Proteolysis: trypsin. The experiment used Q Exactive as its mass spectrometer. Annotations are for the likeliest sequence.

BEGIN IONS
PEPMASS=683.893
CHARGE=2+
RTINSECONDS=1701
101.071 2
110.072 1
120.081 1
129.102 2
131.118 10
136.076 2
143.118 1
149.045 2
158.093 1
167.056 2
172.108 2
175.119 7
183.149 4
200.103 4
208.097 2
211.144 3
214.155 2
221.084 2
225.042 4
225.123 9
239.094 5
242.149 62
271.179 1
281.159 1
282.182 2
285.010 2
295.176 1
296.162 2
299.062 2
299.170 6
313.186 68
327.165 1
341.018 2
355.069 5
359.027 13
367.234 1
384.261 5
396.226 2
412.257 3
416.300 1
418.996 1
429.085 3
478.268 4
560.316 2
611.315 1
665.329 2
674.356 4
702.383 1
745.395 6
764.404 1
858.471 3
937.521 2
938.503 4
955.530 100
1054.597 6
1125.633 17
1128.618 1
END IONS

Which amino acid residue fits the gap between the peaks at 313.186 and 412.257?
That is a gap of 99.071, so it matches valine (V) (residue mass 99.068).

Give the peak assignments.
{"y1 +R": 175.12, "y5": 560.32, "y6 +N": 674.36, "y7 +A": 745.40, "y8 +L": 858.47, "y9 +P": 955.53, "y9²⁺": 478.27, "y10 +V": 1054.60, "y11 +A": 1125.63, "b2 +IQ": 242.15, "b3 +A": 313.19, "b4 +V": 412.26, "y1-NH3": 158.09, "y9-H2O": 937.52, "y9-NH3": 938.50, "b2-NH3": 225.12, "b3-H2O": 295.18, "b3-NH3": 296.16, "a2": 214.16, "a4": 384.26, "internal-QA-CO": 172.11, "internal-PL-CO": 183.15, "internal-QA": 200.10, "internal-PL": 211.14, "internal-PLA": 282.18, "internal-QAV": 299.17, "internal-QAVP": 396.23, "internal-PLANSQ": 611.32, "immonium Q": 101.07}

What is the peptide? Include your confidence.
  IQAVPLANSQAVR, 99%

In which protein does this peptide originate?
Plectin (PLEC, A0A8I3N0L9), residues 1312 to 1324.